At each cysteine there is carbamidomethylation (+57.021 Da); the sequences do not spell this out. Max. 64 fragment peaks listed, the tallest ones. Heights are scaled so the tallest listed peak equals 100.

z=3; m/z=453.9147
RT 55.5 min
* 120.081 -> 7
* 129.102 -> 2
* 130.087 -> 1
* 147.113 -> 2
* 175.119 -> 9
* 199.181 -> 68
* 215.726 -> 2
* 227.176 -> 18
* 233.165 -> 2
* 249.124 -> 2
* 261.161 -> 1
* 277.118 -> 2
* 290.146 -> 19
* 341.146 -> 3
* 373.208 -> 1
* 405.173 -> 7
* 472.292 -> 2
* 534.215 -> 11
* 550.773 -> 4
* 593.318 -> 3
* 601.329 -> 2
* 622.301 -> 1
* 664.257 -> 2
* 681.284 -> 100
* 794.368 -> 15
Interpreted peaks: a2 at 199.181; b2 at 227.176; imm(F) at 120.081; y1-H2O at 129.102; y1 at 147.113; y1-NH3 at 130.087
Peptide: LIFFYEWTIK, tentative, 60%
Measured neutral mass: 1358.722 Da

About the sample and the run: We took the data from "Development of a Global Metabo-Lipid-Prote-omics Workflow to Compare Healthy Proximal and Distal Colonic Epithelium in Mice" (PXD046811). Species of origin: Mus musculus. The sample: genotype: wild type; health: healthy. Protein digestion was performed with trypsin. Run on Q Exactive HF-X, fragmented with HCD.